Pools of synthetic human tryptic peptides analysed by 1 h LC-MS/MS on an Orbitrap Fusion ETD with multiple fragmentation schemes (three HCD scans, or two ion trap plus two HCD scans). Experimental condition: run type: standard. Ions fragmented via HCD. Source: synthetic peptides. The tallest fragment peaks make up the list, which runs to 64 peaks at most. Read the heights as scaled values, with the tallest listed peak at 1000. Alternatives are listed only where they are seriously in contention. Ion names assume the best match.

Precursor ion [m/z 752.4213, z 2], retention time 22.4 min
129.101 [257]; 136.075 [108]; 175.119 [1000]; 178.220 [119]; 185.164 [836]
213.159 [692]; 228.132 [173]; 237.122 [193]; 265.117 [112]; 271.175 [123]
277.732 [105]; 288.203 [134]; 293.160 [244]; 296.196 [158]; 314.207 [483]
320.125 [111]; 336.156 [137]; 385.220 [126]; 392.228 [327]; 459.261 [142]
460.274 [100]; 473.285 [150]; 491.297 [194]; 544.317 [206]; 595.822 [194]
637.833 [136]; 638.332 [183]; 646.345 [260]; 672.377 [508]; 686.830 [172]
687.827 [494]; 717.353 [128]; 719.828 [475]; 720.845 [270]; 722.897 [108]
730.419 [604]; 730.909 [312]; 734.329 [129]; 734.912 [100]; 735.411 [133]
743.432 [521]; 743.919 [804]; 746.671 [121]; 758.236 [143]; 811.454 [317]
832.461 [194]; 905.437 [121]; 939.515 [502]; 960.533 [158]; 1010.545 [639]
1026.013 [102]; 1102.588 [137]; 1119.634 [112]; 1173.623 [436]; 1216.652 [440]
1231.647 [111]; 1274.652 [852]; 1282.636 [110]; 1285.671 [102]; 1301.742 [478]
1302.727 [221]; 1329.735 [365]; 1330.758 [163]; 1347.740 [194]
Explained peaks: y1 +R 175.119, y2 +I 288.203, y4 +AN 473.285, y5 +A 544.317, y6 +Q 672.377, y10(2+) 595.822, y11(2+) +T 646.345, b2 +VI 213.159, b3 +T 314.207, b7 832.461, b8 +Q 960.533, b10 +AA 1102.588, b11 +N 1216.652, b12 +I 1329.735, y2-17 271.175, y3-17 385.220, y7-17 811.454, y8-17 939.515, y9-17 1010.545, y10-17 1173.623, y11-17 1274.652, y11-17(2+) 637.833, b3-18 296.196, b4-18 459.261, a2 185.164, precursor-17(2+) 743.919, NI internal 228.132, TY-28 internal 237.122, TY internal 265.117, TYA internal 336.156, Imm-Y 136.075, y11-17(2+) iso1 638.332
Candidate: VITYAQRQAANIR, probability 99%
PTMs: none | Theoretical neutral mass: 1502.8318 Da | Precursor error: -2.5 ppm | Share of listed intensity explained: 61% | Bond coverage: 8 of 12 | Residues whose order the peaks leave open: V1-I2, Y4-R7